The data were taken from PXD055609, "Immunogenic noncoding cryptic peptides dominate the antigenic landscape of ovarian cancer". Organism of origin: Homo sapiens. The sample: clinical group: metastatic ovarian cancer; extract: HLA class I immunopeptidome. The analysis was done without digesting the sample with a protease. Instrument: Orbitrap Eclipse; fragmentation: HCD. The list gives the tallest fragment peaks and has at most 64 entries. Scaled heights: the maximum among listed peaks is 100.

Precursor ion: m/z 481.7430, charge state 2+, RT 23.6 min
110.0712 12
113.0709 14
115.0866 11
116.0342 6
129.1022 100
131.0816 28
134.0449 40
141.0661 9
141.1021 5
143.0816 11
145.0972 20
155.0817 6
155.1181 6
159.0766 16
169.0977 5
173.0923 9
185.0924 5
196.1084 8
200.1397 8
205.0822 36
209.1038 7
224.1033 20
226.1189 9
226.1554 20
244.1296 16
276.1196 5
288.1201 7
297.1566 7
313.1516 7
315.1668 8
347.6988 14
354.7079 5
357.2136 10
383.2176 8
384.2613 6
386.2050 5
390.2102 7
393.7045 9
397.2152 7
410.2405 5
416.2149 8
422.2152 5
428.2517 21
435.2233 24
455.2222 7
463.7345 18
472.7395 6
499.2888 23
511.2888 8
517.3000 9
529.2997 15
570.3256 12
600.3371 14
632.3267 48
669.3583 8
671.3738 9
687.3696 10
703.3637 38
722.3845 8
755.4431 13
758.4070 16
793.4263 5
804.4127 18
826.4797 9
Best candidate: GTTADKIAAD (99%)
Precursor error: -0.2 ppm; Backbone bonds with an ion: 7 of 9; Source protein: Immunoglobulin G-binding protein A (spa, P38507); Location: 431-440; Observed mass: 961.471 Da
Fragment assignments:
y1-H2O	116.0342
a2	131.0816
y1	134.0449
b2-H2O	141.0661
b2	159.0766
y2	205.0822
y3	276.1196
TAD internal	288.1201
b4-H2O	313.1516
ADK internal	315.1668
DKI internal	357.2136
KIAA internal	384.2613
y8-H2O++	393.7045
TADK internal	416.2149
ADKI internal	428.2517
precursor-H2O++	472.7395
y5-H2O	499.2888
y5	517.3000
y6	632.3267
b7-H2O	669.3583
b7	687.3696
y7	703.3637
b8	758.4070
y8	804.4127